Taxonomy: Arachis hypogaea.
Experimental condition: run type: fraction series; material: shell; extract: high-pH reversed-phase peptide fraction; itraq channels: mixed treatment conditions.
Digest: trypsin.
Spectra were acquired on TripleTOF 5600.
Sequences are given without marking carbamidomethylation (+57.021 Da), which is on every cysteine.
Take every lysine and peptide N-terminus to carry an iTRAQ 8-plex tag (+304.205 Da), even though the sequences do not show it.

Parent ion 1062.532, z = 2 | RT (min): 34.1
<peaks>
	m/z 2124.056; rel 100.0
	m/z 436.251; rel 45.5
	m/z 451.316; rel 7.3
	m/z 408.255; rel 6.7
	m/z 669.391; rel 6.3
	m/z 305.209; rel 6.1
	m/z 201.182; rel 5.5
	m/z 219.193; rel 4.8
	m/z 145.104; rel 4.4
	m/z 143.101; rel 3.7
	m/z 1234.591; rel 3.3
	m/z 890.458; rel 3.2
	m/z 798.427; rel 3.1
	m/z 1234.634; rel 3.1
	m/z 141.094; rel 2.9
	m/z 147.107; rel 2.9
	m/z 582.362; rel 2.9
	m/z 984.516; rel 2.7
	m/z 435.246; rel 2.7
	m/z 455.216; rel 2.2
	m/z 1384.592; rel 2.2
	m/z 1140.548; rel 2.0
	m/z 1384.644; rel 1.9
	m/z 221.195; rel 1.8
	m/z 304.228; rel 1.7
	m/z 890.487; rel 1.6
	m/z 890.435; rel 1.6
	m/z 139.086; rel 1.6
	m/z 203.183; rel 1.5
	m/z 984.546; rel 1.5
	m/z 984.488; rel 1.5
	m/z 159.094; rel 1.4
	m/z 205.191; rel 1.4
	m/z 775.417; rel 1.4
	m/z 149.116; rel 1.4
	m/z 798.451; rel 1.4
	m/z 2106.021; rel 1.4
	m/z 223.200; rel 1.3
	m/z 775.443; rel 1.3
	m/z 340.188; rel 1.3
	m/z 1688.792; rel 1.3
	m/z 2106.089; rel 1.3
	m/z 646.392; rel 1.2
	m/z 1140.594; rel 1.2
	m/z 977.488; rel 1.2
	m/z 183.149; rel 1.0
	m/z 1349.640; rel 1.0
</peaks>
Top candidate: MPLEDSYWESMK 0.99
Mods: only the fixed ones | Formula: C81[13C]14H146N20[15N]2O28S2 | Calculated mass: 2123.0529 Da | Share of listed intensity explained: 75% | Cleavages seen: 10 of 11 | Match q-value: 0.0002 | Precursor neutral mass: 2123.049 Da | Stretches of unproven order: P2-L3
Assigned peaks:
451.316	y1
582.362	y2
669.391	y3
798.427	y4
984.516	y5
1234.591	y7
1349.640	y8
1688.792	y11
436.251	b1
646.392	b3
775.443	b4
890.458	b5
977.488	b6
1140.548	b7
408.255	a1
2124.056	precursor
340.188	internal-PLE
455.216	internal-PLED
159.094	immonium W